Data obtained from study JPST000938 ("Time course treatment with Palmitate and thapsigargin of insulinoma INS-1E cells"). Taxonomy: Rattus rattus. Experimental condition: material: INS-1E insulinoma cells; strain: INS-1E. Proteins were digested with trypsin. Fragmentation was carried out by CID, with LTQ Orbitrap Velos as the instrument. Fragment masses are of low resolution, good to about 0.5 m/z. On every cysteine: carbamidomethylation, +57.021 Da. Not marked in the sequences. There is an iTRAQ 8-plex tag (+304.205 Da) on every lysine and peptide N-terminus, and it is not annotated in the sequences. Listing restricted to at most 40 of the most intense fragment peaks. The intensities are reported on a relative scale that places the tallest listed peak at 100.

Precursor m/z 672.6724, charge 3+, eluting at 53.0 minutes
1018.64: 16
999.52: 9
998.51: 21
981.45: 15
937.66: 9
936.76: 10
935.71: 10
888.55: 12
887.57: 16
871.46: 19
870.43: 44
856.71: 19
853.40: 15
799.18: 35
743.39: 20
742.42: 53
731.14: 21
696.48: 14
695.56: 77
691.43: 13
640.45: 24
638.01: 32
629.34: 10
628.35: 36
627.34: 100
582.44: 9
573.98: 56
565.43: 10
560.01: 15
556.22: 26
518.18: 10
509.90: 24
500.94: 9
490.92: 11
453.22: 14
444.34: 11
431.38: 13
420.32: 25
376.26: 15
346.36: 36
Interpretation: DRDITLQQDAYW[Dioxidation]R, probability 85%
Chemical formula: C80[13C]7H134N25[15N]O29
Calculated monoisotopic mass: 2015.0015 Da
Precursor error: -3.0 ppm
Share of listed intensity explained: 81%
Backbone bonds with an ion: 8 of 12
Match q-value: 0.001
Order not fixed by the main ion series: R2-D3, I4-T5, Y11-R13
Identified fragments:
1018.64: 16 (b6)
999.52: 9 (y7 isotope)
998.51: 21 (y7)
981.45: 15 (y7-NH3)
937.66: 9 (n/a)
936.76: 10 (n/a)
935.71: 10 (n/a)
888.55: 12 (n/a)
887.57: 16 (b5-H2O)
871.46: 19 (y6 isotope)
870.43: 44 (y6)
856.71: 19 (n/a)
853.40: 15 (y6-NH3)
799.18: 35 (y12 2+)
743.39: 20 (y5 isotope)
742.42: 53 (y5)
731.14: 21 (b10 2+)
696.48: 14 (n/a)
695.56: 77 (b9 2+)
691.43: 13 (b3)
640.45: 24 (n/a)
638.01: 32 (b8 2+)
629.34: 10 (n/a)
628.35: 36 (y4 isotope)
627.34: 100 (y4)
582.44: 9 (n/a)
573.98: 56 (b7 2+)
565.43: 10 (n/a)
560.01: 15 (n/a)
556.22: 26 (y3 or y8 2+)
518.18: 10 (n/a)
509.90: 24 (b6 2+)
500.94: 9 (b6-H2O 2+)
490.92: 11 (y7-H2O 2+)
453.22: 14 (b5 2+)
444.34: 11 (n/a)
431.38: 13 (n/a)
420.32: 25 (b1)
376.26: 15 (y2-NH3)
346.36: 36 (b3 2+)